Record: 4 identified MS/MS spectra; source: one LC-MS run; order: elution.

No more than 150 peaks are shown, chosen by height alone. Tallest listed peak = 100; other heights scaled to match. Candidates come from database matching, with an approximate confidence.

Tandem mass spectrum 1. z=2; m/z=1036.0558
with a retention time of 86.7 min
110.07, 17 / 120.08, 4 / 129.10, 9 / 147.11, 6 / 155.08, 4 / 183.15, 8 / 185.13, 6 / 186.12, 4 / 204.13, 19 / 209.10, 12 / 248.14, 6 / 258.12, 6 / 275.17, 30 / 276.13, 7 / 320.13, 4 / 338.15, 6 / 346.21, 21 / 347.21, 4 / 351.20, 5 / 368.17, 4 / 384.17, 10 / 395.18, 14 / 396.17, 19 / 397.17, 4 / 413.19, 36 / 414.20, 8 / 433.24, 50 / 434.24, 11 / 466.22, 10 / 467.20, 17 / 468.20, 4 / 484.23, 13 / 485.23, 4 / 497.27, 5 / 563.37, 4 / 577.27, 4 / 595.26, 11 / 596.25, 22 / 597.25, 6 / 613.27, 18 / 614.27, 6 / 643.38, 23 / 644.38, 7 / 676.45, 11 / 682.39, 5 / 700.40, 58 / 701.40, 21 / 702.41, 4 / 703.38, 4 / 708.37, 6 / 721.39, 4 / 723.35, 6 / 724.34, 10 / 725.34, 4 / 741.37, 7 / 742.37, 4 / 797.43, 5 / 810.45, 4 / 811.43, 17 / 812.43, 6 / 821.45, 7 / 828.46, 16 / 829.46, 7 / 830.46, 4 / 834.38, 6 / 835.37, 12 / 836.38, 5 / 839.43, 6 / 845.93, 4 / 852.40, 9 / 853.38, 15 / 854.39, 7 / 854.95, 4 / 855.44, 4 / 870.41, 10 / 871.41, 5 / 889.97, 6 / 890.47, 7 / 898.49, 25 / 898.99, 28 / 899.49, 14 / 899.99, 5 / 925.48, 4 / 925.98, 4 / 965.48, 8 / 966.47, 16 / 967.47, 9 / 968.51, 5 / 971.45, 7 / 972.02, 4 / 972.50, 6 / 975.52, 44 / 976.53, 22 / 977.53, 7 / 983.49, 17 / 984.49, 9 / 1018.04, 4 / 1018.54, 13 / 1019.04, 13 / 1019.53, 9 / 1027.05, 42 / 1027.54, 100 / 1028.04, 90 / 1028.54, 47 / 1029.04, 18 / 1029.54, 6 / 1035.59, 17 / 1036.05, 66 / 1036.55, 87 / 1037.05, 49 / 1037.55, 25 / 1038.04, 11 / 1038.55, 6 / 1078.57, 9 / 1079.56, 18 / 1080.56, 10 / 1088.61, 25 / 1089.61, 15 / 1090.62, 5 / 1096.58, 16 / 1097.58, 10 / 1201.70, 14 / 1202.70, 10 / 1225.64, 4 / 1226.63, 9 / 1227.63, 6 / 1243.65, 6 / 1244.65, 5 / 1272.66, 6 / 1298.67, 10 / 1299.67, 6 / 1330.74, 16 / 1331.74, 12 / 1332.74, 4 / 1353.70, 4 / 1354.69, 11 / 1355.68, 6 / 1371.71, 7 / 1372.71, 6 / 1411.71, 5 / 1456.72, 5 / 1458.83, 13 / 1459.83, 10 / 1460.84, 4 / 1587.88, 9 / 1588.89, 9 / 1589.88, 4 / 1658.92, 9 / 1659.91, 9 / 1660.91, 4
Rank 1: QFHAEKEIIFQGPISAAGK - secure
Cleavages seen: 17 of 18
Assignments: y1 = 147.11, y2 = 204.13, y3 = 275.17, y4 = 346.21, y5 = 433.24, y7 = 643.38, y8 = 700.40, y9 = 828.46, y10 = 975.52, y11 = 1088.61, y12 = 1201.70, y13 = 1330.74, y14 = 1458.83, y15 = 1587.88, y16 = 1658.92, y17(2+) = 898.49, y18(2+) = 972.02, b2 = 276.13, b3 = 413.19, b4 = 484.23, b5 = 613.27, b6 = 741.37, b7 = 870.41, b8 = 983.49, b9 = 1096.58, b10 = 1243.65, b11 = 1371.71, y1-H2O = 129.10, y2-H2O = 186.12, y8-H2O = 682.39, y9-H2O = 810.45, y9-NH3 = 811.43, y16-NH3(2+) = 821.45, b2-H2O = 258.12, b3-H2O = 395.18, b3-NH3 = 396.17, b4-NH3 = 467.20, b5-H2O = 595.26, b5-NH3 = 596.25, b6-H2O = 723.35, b6-NH3 = 724.34, b7-H2O = 852.40, b7-NH3 = 853.38, b8-H2O = 965.48, b8-NH3 = 966.47, b9-H2O = 1078.57, b9-NH3 = 1079.56, b10-H2O = 1225.64, b10-NH3 = 1226.63, b11-H2O = 1353.70, b11-NH3 = 1354.69, b12-NH3 = 1411.71, b15-NH3(2+) = 854.95, b17-H2O(2+) = 925.48, a2 = 248.14, prec-H2O(2+) = 1027.05, prec-NH3(2+) = 1027.54, prec(2+) = 1036.05, GP internal = 155.08, HA internal = 209.10, HAE-H2O internal = 320.13, HAE internal = 338.15, PISAAG internal = 497.27, immonium H = 110.07, immonium F = 120.08, y4 iso1 = 347.21, b3-NH3 iso1 = 397.17, b3 iso1 = 414.20, y5 iso1 = 434.24, b4-NH3 iso1 = 468.20, b4 iso1 = 485.23, b5-NH3 iso1 = 597.25, b5 iso1 = 614.27, y7 iso1 = 644.38, y8 iso1 = 701.40, b6-NH3 iso1 = 725.34, b6 iso1 = 742.37, y9-NH3 iso1 = 812.43, y9 iso1 = 829.46, y9 iso2 = 830.46, b7-NH3 iso1 = 854.39, b15-NH3(2+) iso1 = 855.44, b7 iso1 = 871.41, y17(2+) iso1 = 898.99, y17(2+) iso2 = 899.49, y17(2+) iso3 = 899.99, b17-H2O(2+) iso1 = 925.98, b8-NH3 iso1 = 967.47, y10 iso1 = 976.53, y10 iso2 = 977.53, b8 iso1 = 984.49, prec-NH3(2+) iso1 = 1028.04, prec-NH3(2+) iso2 = 1028.54, prec-NH3(2+) iso3 = 1029.04, prec(2+) iso1 = 1036.55, prec(2+) iso2 = 1037.05, prec(2+) iso3 = 1037.55, b9-NH3 iso1 = 1080.56, y11 iso1 = 1089.61, y11 iso2 = 1090.62, b9 iso1 = 1097.58, y12 iso1 = 1202.70, b10-NH3 iso1 = 1227.63, b10 iso1 = 1244.65, y13 iso1 = 1331.74, y13 iso2 = 1332.74, b11-NH3 iso1 = 1355.68, b11 iso1 = 1372.71, y14 iso1 = 1459.83, y14 iso2 = 1460.84, y15 iso1 = 1588.89, y15 iso2 = 1589.88, y16 iso1 = 1659.91, y16 iso2 = 1660.91

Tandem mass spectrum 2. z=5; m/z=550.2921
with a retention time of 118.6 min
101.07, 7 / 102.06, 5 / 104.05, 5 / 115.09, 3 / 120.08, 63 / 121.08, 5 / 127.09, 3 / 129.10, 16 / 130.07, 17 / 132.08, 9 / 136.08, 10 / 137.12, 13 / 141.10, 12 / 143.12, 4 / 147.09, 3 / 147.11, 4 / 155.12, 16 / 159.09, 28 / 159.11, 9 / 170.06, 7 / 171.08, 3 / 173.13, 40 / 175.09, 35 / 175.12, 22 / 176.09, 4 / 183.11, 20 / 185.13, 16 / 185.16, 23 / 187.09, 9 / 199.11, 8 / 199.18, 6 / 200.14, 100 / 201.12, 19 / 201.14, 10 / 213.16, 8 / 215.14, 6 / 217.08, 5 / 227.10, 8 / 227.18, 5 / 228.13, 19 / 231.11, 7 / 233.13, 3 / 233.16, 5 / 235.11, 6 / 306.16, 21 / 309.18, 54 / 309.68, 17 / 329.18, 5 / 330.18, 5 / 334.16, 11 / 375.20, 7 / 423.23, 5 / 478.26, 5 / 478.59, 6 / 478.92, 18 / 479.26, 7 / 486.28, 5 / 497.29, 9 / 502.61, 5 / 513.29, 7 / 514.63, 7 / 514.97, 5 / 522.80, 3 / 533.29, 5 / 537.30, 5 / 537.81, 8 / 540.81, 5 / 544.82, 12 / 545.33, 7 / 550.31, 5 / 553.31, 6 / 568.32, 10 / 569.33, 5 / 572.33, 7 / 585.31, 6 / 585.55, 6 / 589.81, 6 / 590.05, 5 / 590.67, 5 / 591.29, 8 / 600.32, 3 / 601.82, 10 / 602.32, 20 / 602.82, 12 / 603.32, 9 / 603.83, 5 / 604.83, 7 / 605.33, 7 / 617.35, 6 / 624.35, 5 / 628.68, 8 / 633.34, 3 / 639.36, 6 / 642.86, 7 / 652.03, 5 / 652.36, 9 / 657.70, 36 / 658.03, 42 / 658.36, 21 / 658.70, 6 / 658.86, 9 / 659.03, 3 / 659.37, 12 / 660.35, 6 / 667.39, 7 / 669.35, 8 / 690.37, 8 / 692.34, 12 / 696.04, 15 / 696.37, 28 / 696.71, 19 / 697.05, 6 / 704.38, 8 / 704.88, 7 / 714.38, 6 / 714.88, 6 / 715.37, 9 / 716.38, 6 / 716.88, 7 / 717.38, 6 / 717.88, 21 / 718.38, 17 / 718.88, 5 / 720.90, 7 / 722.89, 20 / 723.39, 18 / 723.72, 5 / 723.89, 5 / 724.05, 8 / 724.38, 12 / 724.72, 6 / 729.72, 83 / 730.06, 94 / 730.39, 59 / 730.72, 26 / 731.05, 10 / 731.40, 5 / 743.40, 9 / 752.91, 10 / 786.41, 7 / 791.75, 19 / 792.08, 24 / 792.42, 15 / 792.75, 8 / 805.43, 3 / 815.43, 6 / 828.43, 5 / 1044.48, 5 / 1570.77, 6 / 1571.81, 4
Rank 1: NIFWTDSNLDRIEVAKLDGTQRR - secure
Cleavages seen: 13 of 22
Assignments: y1 = 175.12, y5 = 617.35, y5(2+) = 309.18, y7(2+) = 423.23, y9(2+) = 522.80, y10(2+) = 572.33, y13(3+) = 514.63, y15(3+) = 590.67, y16(3+) = 628.68, y17(3+) = 657.70, y18(3+) = 696.04, y19(3+) = 729.72, y20(3+) = 791.75, b2 = 228.13, b3 = 375.20, y5-NH3 = 600.32, y7-NH3 = 828.43, a2 = 200.14, immonium Q = 101.07, immonium E = 102.06, immonium F = 120.08, immonium W = 159.09, immonium F iso1 = 121.08, a2 iso1 = 201.14, y5(2+) iso1 = 309.68, y13(3+) iso1 = 514.97, y17(3+) iso1 = 658.03, y17(3+) iso2 = 658.36, y17(3+) iso3 = 658.70, y18(3+) iso1 = 696.37, y18(3+) iso2 = 696.71, y18(3+) iso3 = 697.05, y19(3+) iso1 = 730.06, y19(3+) iso2 = 730.39, y19(3+) iso3 = 730.72, y20(3+) iso1 = 792.08, y20(3+) iso2 = 792.42, y20(3+) iso3 = 792.75

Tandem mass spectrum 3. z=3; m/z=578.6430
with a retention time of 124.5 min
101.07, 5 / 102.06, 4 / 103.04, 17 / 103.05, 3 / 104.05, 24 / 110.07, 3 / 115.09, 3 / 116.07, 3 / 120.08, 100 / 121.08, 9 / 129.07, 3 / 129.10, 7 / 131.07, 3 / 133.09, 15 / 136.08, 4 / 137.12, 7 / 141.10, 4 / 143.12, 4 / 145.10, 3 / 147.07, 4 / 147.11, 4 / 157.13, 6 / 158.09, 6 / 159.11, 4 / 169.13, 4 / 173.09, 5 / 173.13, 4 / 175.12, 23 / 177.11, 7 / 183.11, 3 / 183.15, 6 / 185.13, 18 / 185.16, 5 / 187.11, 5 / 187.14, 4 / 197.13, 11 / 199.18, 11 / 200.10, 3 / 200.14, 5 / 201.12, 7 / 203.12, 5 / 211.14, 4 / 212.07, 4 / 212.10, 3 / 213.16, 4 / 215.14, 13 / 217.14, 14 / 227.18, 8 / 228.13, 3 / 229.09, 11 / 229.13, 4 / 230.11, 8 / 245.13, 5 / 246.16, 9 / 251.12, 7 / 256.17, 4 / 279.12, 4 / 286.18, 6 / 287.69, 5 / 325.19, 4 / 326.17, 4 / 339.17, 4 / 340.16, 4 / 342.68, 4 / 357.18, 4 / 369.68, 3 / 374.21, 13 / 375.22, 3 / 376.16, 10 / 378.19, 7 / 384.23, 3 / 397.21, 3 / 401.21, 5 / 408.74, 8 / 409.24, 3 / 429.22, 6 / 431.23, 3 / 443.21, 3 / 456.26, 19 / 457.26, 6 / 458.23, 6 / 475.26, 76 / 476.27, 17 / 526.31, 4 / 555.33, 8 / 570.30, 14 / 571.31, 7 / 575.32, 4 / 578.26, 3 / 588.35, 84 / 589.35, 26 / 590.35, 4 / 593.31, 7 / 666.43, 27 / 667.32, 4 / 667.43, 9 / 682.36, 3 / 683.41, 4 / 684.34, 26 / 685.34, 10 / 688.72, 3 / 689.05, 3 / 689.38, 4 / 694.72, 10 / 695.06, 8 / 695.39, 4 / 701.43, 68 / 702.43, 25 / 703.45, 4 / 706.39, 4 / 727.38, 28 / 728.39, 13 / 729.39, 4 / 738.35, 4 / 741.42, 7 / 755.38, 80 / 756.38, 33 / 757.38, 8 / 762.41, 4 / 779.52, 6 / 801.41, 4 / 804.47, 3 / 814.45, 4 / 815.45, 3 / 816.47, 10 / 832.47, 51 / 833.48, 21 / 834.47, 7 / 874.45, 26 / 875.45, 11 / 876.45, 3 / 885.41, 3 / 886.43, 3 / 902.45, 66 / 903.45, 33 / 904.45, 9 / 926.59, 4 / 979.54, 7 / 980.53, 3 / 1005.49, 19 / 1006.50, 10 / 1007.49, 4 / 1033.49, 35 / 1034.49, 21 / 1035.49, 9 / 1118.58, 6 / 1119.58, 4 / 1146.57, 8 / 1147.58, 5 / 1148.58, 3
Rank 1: NLRADNAFMLLTQAR - secure
Cleavages seen: 12 of 14
Assignments: y1 = 175.12, y2 = 246.16, y3 = 374.21, y4 = 475.26, y5 = 588.35, y6 = 701.43, y7 = 832.47, y8 = 979.54, b2 = 228.13, b3 = 384.23, b5 = 570.30, b6 = 684.34, b6(2+) = 342.68, b7 = 755.38, b7(2+) = 378.19, b8 = 902.45, b9 = 1033.49, b10 = 1146.57, y1-NH3 = 158.09, y2-NH3 = 229.13, y3-NH3 = 357.18, y4-NH3 = 458.23, y7-H2O = 814.45, b6-NH3 = 667.32, b7-NH3 = 738.35, b7-NH3(2+) = 369.68, b8-NH3(2+) = 443.21, a2 = 200.14, a7 = 727.38, a8 = 874.45, a9 = 1005.49, a10 = 1118.58, LT-CO internal = 187.14, LT-H2O internal = 197.13, LL-CO internal = 199.18, QA internal = 200.10, TQ-H2O internal = 212.10, LT internal = 215.14, ML-CO internal = 217.14, LL internal = 227.18, TQ internal = 230.11, ML internal = 245.13, FM-CO internal = 251.12, FM internal = 279.12, LRAD internal = 456.26, immonium Q = 101.07, immonium M = 104.05, immonium F = 120.08, immonium F iso1 = 121.08, y3 iso1 = 375.22, LRAD internal iso1 = 457.26, y4 iso1 = 476.27, y5 iso1 = 589.35, y5 iso2 = 590.35, b6 iso1 = 685.34, y6 iso1 = 702.43, a7 iso1 = 728.39, a7 iso2 = 729.39, b7 iso1 = 756.38, b7 iso2 = 757.38, y7 iso1 = 833.48, y7 iso2 = 834.47, a8 iso1 = 875.45, a8 iso2 = 876.45, b8 iso1 = 903.45, b8 iso2 = 904.45, a9 iso1 = 1006.50, a9 iso2 = 1007.49, b9 iso1 = 1034.49, b9 iso2 = 1035.49, a10 iso1 = 1119.58, b10 iso1 = 1147.58, b10 iso2 = 1148.58

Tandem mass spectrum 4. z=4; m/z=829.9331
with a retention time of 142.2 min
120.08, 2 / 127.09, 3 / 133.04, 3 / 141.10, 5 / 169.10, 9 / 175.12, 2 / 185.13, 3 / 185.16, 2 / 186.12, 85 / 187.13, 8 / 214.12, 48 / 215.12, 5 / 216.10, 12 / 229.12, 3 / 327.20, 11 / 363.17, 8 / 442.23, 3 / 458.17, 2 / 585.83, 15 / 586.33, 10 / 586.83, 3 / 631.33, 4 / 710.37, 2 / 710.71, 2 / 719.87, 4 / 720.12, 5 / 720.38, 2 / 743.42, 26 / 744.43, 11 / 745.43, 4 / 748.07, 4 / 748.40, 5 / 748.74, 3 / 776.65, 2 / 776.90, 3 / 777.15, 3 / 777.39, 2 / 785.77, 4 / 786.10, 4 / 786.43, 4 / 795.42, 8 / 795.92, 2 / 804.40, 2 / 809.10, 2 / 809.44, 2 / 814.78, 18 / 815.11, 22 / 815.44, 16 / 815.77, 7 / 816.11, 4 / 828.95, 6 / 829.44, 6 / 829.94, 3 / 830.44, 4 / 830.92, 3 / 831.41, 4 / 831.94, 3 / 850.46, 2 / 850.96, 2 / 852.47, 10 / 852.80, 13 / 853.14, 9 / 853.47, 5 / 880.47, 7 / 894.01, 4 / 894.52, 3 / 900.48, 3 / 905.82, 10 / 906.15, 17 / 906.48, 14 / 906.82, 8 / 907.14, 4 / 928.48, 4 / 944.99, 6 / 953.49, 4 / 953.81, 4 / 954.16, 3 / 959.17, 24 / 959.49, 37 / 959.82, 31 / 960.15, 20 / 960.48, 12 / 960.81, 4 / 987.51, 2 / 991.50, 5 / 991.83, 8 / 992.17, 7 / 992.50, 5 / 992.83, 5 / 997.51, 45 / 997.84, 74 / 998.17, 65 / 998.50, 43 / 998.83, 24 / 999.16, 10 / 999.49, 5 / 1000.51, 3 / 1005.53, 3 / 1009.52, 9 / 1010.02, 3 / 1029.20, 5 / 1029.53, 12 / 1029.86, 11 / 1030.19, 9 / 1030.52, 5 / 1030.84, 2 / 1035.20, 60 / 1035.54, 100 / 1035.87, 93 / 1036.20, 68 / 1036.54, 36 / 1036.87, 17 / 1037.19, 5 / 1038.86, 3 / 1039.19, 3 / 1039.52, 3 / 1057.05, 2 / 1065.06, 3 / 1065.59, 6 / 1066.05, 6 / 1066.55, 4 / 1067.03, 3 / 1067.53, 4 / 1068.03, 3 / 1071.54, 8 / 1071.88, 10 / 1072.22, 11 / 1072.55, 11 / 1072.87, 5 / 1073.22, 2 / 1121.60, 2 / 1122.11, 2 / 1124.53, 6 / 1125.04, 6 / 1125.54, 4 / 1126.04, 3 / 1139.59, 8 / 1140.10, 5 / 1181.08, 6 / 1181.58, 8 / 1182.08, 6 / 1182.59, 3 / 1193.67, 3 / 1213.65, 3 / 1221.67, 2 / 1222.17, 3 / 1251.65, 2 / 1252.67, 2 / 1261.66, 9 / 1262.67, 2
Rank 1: NVLDC(cam)C(cam)ISLLTESSLKPTDRRDPVLVC(cam)R - probable
Cleavages seen: 12 of 27
Assignments: y1 = 175.12, y6 = 743.42, y9(2+) = 585.83, y18(2+) = 1065.06, y18(3+) = 710.37, y19(2+) = 1121.60, y19(3+) = 748.07, y20(3+) = 785.77, y21(2+) = 1221.67, y21(3+) = 814.78, y22(3+) = 852.47, y23(3+) = 905.82, y24(3+) = 959.17, y25(3+) = 997.51, y26(3+) = 1035.20, y26(4+) = 776.65, b2 = 214.12, b3 = 327.20, b4 = 442.23, y17-H2O(2+) = 1005.53, a2 = 186.12, LD internal = 229.12, immonium C(cam) = 133.04, a2 iso1 = 187.13, b2 iso1 = 215.12, y9(2+) iso1 = 586.33, y9(2+) iso2 = 586.83, y18(3+) iso1 = 710.71, y6 iso1 = 744.43, y6 iso2 = 745.43, y19(3+) iso1 = 748.40, y26(4+) iso1 = 776.90, y26(4+) iso2 = 777.15, y20(3+) iso1 = 786.10, y20(3+) iso2 = 786.43, y21(3+) iso1 = 815.11, y21(3+) iso2 = 815.44, y21(3+) iso3 = 815.77, y22(3+) iso1 = 852.80, y22(3+) iso2 = 853.14, y22(3+) iso3 = 853.47, y23(3+) iso1 = 906.15, y23(3+) iso2 = 906.48, y23(3+) iso3 = 906.82, y24(3+) iso1 = 959.49, y24(3+) iso2 = 959.82, y24(3+) iso3 = 960.15, y25(3+) iso1 = 997.84, y25(3+) iso2 = 998.17, y26(3+) iso1 = 1035.54, y26(3+) iso2 = 1035.87, y26(3+) iso3 = 1036.20, y19(2+) iso1 = 1122.11, y21(2+) iso1 = 1222.17

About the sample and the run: The sample analysed here came from Homo sapiens. Recorded for this sample: material: prostate tissue, FFPE radical prostatectomy; extract: whole cell protein extract, FASP digest; method: super-SILAC spike-in, SAX fractionation, Q Exactive. The proteins had been digested by trypsin. Note that fragmentation was by HCD.